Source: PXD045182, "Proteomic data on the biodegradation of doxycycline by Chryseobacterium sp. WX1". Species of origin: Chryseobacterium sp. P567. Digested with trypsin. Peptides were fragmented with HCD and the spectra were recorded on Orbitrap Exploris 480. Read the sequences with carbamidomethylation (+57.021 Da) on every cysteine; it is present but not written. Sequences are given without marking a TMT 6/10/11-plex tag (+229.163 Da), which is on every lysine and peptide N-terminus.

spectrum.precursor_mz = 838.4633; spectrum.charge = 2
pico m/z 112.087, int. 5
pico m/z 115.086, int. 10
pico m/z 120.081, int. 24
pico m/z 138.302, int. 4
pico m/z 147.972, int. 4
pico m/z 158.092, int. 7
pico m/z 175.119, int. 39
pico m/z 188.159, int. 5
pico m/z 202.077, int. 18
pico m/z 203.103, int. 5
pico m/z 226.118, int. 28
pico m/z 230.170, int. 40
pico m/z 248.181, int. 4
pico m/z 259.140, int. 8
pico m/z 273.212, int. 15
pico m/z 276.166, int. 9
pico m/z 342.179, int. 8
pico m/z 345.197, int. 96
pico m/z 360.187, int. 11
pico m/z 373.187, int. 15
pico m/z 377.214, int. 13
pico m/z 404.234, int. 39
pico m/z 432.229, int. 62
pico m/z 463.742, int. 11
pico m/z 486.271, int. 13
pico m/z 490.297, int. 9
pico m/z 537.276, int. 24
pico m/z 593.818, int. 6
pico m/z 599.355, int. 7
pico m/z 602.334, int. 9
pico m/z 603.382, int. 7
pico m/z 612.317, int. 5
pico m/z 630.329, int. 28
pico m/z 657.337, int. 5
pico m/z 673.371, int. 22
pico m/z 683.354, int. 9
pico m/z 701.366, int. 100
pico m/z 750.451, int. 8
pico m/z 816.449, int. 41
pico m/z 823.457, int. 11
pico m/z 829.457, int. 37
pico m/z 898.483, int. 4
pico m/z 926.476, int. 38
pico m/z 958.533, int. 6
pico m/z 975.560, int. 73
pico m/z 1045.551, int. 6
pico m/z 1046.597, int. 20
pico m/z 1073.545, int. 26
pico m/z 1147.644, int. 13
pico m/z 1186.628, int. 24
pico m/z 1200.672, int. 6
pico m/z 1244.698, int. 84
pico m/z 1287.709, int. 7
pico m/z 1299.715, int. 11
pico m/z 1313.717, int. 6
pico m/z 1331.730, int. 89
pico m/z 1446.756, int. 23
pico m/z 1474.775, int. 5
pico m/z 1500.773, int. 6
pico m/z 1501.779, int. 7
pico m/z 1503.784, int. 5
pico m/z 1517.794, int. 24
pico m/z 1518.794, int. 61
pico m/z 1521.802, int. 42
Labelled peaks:
- 175.119: y1 +R
- 276.166: y2 +T
- 377.214: y3 +T
- 490.297: y4 +I
- 603.382: y5 +L
- 750.451: y6 +F
- 975.560: y8 +PQ
- 1046.597: y9 +A
- 1147.644: y10 +T
- 1244.698: y11 +P
- 1331.730: y12 +S
- 345.197: b1 +D
- 432.229: b2 +S
- 630.329: b4 +PT
- 701.366: b5 +A
- 926.476: b7 +PQ
- 1073.545: b8 +F
- 1186.628: b9 +L
- 1299.715: b10 +I
- 158.092: y1-17
- 259.140: y2-17
- 360.187: y3-17
- 958.533: y8-17
- 1313.717: y12-18
- 612.317: b4-18
- 683.354: b5-18
- 404.234: a2
- 602.334: a4
- 673.371: a5
- 898.483: a7
- 1045.551: a8
- 829.457: p-18^2+
- 203.103: TT internal
- 226.118: PQ internal
- 373.187: PQF internal
- 486.271: PQFL internal
- 599.355: PQFLI internal
- 112.087: Imm-R-17
- 120.081: Imm-F
- 230.170: cleaved tag
Candidates:
1. DSPTAPQFLITTR (confidence 99%)
PTMs: only the fixed ones
Elemental formula: C72[13C]4H123N18[15N]O23
Error: -1.4 ppm
Matched intensity: 75%
Bonds covered: 11 of 12
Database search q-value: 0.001
Measured neutral mass: 1674.912 Da